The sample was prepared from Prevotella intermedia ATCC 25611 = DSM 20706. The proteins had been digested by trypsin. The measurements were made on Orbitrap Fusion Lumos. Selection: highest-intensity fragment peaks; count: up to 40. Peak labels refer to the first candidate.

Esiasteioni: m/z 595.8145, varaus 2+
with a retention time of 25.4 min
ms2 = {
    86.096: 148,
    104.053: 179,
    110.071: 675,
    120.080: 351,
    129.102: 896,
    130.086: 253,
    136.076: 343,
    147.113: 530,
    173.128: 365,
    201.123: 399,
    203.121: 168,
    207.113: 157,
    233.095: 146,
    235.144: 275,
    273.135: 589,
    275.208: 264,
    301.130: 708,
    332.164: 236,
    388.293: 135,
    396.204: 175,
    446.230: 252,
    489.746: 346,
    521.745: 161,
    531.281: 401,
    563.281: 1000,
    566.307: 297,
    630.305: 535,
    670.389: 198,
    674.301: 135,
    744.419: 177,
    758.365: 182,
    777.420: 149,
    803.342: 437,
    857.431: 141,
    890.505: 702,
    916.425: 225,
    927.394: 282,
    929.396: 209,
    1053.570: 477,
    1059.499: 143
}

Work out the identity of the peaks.
147.113 -> y1 | 275.208 -> y2 | 388.293 -> y3 | 777.420 -> y6 | 890.505 -> y7 | 1053.570 -> y8 | 301.130 -> b2 | 273.135 -> b4^2+ | 674.301 -> b5 | 803.342 -> b6 | 916.425 -> b7 | 129.102 -> y1-18 | 130.086 -> y1-17 | 396.204 -> b3-18 | 86.096 -> Imm-L/I | 104.053 -> Imm-M | 110.071 -> Imm-H | 136.076 -> Imm-Y

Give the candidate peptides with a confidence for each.
HYLMEEIKK
Estimated probability: 99%
Probable co-eluting peptide: TVMVQPNM(+15.99)PR [z=2] - 201.123 -> b2 | 332.164 -> b3 | 630.305 -> y5 | 758.365 -> y6 | 857.431 -> y7